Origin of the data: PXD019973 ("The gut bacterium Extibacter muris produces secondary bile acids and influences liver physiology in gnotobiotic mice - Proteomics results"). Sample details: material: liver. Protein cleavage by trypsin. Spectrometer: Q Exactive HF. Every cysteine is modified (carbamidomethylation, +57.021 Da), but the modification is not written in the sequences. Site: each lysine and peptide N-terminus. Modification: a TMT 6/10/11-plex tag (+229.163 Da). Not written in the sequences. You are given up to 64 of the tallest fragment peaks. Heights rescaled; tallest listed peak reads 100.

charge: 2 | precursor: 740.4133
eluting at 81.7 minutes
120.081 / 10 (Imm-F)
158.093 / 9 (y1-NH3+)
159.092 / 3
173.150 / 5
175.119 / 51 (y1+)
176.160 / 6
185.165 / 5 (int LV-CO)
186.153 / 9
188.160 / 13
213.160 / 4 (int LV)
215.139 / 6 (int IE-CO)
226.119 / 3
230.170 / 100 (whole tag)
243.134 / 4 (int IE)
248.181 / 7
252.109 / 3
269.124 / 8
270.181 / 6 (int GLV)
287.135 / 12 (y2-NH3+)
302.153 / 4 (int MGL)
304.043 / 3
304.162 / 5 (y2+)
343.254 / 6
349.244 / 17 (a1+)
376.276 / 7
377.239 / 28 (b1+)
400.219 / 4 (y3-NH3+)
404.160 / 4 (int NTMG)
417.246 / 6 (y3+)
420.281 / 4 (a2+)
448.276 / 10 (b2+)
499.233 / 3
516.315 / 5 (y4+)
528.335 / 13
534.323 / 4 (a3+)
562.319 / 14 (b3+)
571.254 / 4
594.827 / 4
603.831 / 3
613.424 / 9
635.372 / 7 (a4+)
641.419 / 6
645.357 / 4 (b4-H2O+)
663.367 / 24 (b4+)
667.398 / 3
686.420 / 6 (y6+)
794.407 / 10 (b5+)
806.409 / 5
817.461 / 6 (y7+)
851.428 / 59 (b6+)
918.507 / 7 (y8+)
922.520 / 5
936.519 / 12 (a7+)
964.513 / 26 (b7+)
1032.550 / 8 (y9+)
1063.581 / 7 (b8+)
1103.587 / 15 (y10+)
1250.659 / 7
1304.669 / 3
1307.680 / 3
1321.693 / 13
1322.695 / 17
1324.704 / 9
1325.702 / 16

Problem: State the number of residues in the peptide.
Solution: It contains 11 residues.

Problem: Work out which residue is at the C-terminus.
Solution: The residue is arginine (R).

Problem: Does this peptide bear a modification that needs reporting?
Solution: No modifications to list.

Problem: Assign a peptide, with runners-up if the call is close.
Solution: FANTMGLVIER, near certain, 99%

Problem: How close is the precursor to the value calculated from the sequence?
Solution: The m/z calculates to 740.4132, so the error is +0.2 ppm.

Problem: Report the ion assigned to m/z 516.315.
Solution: Peak m/z 516.315 -> y4+: the last 4 residues (VIER), charge 1+.

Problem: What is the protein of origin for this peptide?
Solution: 3-hydroxyanthranilate 3,4-dioxygenase (Haao, Q78JT3), residues 96 to 106.